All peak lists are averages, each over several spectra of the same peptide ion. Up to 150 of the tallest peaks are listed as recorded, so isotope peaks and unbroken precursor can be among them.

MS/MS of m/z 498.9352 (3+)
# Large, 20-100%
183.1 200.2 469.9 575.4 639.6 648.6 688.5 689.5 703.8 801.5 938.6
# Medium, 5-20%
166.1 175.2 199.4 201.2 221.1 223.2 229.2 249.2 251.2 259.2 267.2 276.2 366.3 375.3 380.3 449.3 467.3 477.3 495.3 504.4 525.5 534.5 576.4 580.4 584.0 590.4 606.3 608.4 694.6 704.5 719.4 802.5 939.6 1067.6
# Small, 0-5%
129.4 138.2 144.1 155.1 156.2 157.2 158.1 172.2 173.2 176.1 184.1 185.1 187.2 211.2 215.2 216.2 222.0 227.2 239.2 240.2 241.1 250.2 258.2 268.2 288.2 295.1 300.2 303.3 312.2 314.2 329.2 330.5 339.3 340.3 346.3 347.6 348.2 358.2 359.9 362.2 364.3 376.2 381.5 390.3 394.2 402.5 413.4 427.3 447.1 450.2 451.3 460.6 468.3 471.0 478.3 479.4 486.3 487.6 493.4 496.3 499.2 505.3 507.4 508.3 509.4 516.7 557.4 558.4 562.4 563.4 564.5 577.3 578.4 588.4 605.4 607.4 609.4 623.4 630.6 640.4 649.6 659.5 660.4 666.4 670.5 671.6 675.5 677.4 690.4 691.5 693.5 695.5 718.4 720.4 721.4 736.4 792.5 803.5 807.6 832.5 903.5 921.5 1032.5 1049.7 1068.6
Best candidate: AQEVEHLIAEVTR
Estimated confidence: near certain
Calculated monoisotopic mass: 1493.7838 Da
Bonds covered: 11 of 12
Assignments: y_6 (688.5), y_5 (575.4), y_7 (801.5), y_8++ (469.9), b_2-NH3 (183.1), y_11-H2O++ (639.6), y_11++ (648.6), b_2 (200.2), y_8 (938.6), y_6 13C (689.5), y_4 (504.4), y_7 13C (802.5), y_3 (375.3), y_1 (175.2), y_5 13C (576.4), y_9 (1067.6), y_9++ (534.5), y_10++ (584.0), y_2 (276.2), y_8 13C (939.6), b_3 (329.2), y_3 13C (376.2), b_7 (807.6), y_9 13C (1068.6), y_4 13C (505.3), y_4-H2O (486.3), y_2-H2O (258.2), a_2 (172.2)

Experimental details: Source species: Zea mays. Peptides were fragmented with HCD. The fragment scans are low resolution (about ±0.5 m/z).